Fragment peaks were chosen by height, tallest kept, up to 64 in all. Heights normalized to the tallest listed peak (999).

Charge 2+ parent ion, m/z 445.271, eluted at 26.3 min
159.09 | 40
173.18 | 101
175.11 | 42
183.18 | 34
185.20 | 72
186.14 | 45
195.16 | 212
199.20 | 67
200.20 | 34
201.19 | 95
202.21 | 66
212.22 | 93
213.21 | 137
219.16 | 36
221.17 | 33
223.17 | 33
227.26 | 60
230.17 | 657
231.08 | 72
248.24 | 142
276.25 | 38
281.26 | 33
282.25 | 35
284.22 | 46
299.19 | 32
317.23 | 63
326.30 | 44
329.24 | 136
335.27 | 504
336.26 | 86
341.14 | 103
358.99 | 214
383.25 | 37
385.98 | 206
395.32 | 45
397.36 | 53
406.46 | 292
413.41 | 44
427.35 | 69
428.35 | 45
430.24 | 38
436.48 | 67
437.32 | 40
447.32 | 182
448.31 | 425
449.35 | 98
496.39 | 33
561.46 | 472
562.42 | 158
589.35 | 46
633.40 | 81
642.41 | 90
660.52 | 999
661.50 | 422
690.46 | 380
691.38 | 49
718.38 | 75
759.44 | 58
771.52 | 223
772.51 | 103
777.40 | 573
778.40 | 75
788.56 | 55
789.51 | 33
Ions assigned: 248.24: y2, 335.27: y3, 448.31: y4, 561.46: y5, 281.26: y5++, 660.52: y6, 788.56: y7, 230.17: b2, 329.24: b3, 642.41: b6, 317.23: y3-H2O, 430.24: y4-H2O, 771.52: y7-NH3, 385.98: y7-H2O++, 212.22: b2-H2O, 213.21: b2-NH3, 449.35: y4 13C, 562.42: y5 13C, 661.50: y6 13C, 772.51: y7-NH3 13C, 789.51: y7 13C
Peptide call: TQVIISTK
Assignment confidence: 99%
Chemical formula: C39H72N10O13; Monoisotopic mass: 888.5280 Da; Backbone bonds with an ion: 6 of 7

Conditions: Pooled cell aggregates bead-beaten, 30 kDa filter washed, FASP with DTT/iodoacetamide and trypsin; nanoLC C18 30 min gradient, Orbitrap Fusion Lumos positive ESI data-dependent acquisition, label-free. Protein cleavage by trypsin. Instrument = Orbitrap Fusion Lumos; fragmentation = HCD. MS2 resolution: low (0.5 m/z tolerance).